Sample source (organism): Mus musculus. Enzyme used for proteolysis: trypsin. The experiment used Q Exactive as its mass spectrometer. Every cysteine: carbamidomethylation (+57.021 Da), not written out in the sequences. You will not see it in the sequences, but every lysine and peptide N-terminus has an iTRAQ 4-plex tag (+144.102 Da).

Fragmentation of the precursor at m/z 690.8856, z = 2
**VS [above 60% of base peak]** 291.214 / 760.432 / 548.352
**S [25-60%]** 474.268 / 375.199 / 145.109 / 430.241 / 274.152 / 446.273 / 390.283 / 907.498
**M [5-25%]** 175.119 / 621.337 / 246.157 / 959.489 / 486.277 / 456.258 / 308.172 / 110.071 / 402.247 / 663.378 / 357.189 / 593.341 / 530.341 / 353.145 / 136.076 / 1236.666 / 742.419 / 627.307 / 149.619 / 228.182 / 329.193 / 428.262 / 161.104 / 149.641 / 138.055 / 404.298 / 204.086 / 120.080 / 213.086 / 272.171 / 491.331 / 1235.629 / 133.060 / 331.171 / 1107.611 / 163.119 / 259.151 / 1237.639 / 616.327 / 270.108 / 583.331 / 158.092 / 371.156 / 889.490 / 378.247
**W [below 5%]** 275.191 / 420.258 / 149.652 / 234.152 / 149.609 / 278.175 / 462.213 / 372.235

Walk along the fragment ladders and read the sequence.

Converting the precursor at m/z 690.8856 (2+) to neutral mass gives 1379.757 Da.

Here is the y series, read from the C-terminus and starting from water plus a proton (19.018):
y1 291.214: +272.196 = K(+144.10)
y2 390.283: +99.069 = V
y3 491.331: +101.048 = T
y4 548.352: +57.021 = G
y5 663.378: +115.026 = D
y6 760.432: +97.054 = P
y7 907.498: +147.066 = F
y9 1107.611: +200.113 = a gap that fits L/I + S, or T + V (order open)
Subtract the last y ion from the whole peptide (MH+): 273.15 = E with the terminal +144.10

b-ion series, N-terminus onward, starting at 1.007 (a proton):
b1 274.152: +273.145 = E with the terminal +144.10
b2 375.199: +101.047 = T
b3 474.268: +99.069 = V
b4 621.337: +147.069 = F

With a calculated mass of 1379.754 Da, ETVFPDGTVK is the matched peptide.

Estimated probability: 99%
Fragment ions:
120.080	imm(F)
145.109	cleaved tag
213.086	internal PD
246.157	a1
270.108	internal PDG
274.152	b1
291.214	y1
357.189	b2-H2O
371.156	internal PDGT
375.199	b2
390.283	y2
446.273	a3
456.258	b3-H2O
474.268	b3
491.331	y3
530.341	y4-H2O
548.352	y4
593.341	a4
621.337	b4
663.378	y5
742.419	y6-H2O
760.432	y6
889.490	y7-H2O
907.498	y7
1107.611	y9